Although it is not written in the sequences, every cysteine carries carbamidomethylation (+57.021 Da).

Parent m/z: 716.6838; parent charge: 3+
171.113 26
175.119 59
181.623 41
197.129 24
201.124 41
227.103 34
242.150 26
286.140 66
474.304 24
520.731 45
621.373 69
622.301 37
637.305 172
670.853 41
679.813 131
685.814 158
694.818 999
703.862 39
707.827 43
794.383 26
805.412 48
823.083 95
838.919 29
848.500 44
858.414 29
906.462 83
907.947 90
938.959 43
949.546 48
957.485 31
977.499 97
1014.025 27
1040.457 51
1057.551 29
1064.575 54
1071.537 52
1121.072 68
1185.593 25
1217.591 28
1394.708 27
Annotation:
ion	m/z
b2	197.129
y7	805.412
y8	906.462
y9	977.499
b10-H2O	1040.457
Top hit: VPTDESEAQTLATADLDLMK
Confidence: 0.60
Next best: nothing close

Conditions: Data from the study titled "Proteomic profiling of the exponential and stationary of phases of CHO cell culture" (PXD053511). Biological source: Cricetulus griseus. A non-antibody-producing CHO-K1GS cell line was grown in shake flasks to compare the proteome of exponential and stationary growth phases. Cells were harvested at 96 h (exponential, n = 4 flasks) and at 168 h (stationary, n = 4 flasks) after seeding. Recorded for this sample: strain: CHO-K1GS (non-antibody producing); material: cell pellet; medium: CD FortiCHO with 4 mM L-glutamine; treatment: cycloheximide before harvest; dose: 100 µg/ml for 5 min; time: 96 h (exponential phase). For digestion, trypsin was used. The instrument in this experiment was Orbitrap Eclipse; ions were fragmented by HCD.